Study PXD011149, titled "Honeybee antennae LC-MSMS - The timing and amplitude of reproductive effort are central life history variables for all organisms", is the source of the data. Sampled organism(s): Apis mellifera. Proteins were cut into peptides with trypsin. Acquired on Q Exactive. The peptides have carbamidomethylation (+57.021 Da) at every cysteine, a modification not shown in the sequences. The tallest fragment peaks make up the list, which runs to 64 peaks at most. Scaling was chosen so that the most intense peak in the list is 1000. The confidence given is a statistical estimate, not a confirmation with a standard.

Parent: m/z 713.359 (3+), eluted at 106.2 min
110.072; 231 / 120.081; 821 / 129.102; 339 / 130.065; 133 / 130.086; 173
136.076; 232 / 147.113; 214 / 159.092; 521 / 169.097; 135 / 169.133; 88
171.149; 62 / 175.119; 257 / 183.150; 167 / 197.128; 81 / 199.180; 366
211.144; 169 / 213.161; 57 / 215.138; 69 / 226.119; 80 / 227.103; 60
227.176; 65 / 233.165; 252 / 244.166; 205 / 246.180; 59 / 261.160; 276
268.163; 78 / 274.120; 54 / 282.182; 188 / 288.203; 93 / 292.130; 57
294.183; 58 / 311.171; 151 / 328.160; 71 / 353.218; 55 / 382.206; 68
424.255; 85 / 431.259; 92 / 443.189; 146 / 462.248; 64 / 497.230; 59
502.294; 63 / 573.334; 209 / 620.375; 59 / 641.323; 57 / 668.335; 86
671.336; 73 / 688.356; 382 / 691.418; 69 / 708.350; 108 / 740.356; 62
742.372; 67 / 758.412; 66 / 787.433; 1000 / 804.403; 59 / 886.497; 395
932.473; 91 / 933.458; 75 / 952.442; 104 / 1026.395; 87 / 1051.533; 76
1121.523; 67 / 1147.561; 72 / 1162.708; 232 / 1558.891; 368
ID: IIGADADFFGNMVVDAANAVK
Conf.: 0.99
Mods: none; Molecular formula: C95H148N24O30S; Monoisotopic mass: 2137.0514 Da; Share of listed intensity explained: 43%; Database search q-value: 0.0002; From protein: T-complex protein 1 subunit alpha (409134, A0A7M7R3B6); Position in protein: 163-183; Neutral mass: 2137.055 Da; Order taken from the database: G3-F8, F9-N11, N18-A19
Fragment annotation:
- 147.113: y1
- 246.180: y2
- 431.259: y4
- 502.294: y5
- 573.334: y6
- 688.356: y7
- 787.433: y8
- 886.497: y9
- 668.335: y13++
- 227.176: b2
- 1121.523: b11
- 129.102: y1-H2O
- 130.086: y1-NH3
- 671.336: y7-NH3
- 199.180: a2
- 328.160: internal AANA
- 120.081: imm. F